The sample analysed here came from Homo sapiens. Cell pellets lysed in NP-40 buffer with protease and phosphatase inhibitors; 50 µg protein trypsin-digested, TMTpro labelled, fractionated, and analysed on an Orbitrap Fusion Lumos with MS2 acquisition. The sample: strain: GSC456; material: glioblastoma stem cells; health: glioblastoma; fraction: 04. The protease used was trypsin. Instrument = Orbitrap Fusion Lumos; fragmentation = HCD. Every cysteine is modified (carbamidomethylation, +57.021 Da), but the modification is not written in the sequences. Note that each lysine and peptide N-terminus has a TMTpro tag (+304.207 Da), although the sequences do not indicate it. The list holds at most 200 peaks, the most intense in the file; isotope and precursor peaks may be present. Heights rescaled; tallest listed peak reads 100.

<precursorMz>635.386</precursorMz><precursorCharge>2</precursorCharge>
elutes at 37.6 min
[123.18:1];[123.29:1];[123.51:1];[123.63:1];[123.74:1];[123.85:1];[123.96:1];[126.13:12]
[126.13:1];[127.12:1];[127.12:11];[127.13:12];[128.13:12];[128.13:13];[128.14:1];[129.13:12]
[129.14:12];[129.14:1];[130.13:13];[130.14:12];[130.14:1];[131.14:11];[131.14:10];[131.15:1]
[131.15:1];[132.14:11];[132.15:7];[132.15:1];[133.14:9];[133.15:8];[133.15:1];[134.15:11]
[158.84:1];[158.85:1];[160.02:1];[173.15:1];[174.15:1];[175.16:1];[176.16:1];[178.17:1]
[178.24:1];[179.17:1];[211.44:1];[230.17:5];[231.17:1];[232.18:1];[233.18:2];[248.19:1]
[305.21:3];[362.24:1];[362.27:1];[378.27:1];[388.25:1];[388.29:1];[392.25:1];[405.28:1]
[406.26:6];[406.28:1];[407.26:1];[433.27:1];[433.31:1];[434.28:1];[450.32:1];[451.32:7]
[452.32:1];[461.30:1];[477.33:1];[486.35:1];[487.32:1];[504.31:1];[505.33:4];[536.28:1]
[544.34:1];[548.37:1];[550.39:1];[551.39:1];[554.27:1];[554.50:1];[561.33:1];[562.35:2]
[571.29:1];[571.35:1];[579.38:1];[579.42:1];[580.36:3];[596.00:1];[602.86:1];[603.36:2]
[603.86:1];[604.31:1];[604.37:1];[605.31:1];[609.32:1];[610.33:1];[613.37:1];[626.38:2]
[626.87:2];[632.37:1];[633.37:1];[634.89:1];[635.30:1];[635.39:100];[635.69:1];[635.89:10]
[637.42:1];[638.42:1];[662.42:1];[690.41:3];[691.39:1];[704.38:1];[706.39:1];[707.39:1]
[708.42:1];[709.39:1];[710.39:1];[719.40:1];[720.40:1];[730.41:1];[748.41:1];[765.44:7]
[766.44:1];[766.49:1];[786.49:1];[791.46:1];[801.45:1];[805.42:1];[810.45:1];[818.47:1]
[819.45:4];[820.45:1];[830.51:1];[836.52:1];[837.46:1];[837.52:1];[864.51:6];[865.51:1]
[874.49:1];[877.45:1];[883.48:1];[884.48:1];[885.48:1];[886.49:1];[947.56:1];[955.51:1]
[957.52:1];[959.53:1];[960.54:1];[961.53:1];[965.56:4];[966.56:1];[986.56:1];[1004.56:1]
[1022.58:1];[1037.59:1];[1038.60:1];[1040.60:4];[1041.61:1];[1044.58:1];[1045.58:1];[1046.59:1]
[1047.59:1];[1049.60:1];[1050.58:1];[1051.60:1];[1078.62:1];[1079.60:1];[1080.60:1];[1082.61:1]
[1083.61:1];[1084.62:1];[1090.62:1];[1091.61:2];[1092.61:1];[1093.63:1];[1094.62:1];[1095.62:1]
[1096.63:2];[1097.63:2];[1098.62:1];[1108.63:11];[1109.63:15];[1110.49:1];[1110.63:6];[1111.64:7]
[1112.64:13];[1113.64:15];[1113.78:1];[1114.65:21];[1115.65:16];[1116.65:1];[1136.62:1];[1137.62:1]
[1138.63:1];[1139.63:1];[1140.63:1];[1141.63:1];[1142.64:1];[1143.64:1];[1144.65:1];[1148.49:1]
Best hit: SLGEGAK
P(correct): 98%
PTMs: only the fixed ones; Elemental formula: C43[13C]14H98N10[15N]4O17; Theoretical neutral mass: 1268.7585 Da; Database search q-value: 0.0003; From protein: Rootletin (CROCC, Q5TZA2); Protein positions: 1204-1210; Protein's organism: Homo sapiens; Precursor neutral mass: 1268.757 Da
Peak assignments:
- y1, 451.32
- y3, 579.38
- y4, 708.42
- y5, 765.44
- b1, 392.25
- b2, 505.33
- b3, 562.35
- b4, 691.39
- b5, 748.41
- b6, 819.45
- y1-H2O, 433.31
- y4-H2O, 690.41
- b2-H2O, 487.32
- b3-H2O, 544.34
- b5-H2O, 730.41
- a2, 477.33
- a6, 791.46
- precursor-H2O++, 626.38
- precursor-NH3++, 626.87
- precursor++, 635.39
- cleaved tag, 305.21
- tag reporter, 126.13
- tag reporter, 126.13
- tag reporter, 127.12
- tag reporter, 127.12
- tag reporter, 127.13
- tag reporter, 128.13
- tag reporter, 128.13
- tag reporter, 128.14
- tag reporter, 129.13
- tag reporter, 129.14
- tag reporter, 129.14
- tag reporter, 130.13
- tag reporter, 130.14
- tag reporter, 130.14
- tag reporter, 131.14
- tag reporter, 131.14
- tag reporter, 131.15
- tag reporter, 131.15
- tag reporter, 132.14
- tag reporter, 132.15
- tag reporter, 132.15
- tag reporter, 133.14
- tag reporter, 133.15
- tag reporter, 133.15
- tag reporter, 134.15
- y1 isotope, 452.32
- precursor++ isotope, 635.89
- y5 isotope, 766.44
- b6 isotope, 820.45
Probably co-isolated: QAGASVK, charge 2, m/z 634.89; its peaks: b2 504.31, y2 550.39, b3 561.33, b4 632.37, y3 637.42, b5 719.40, b6 818.47, y6 836.52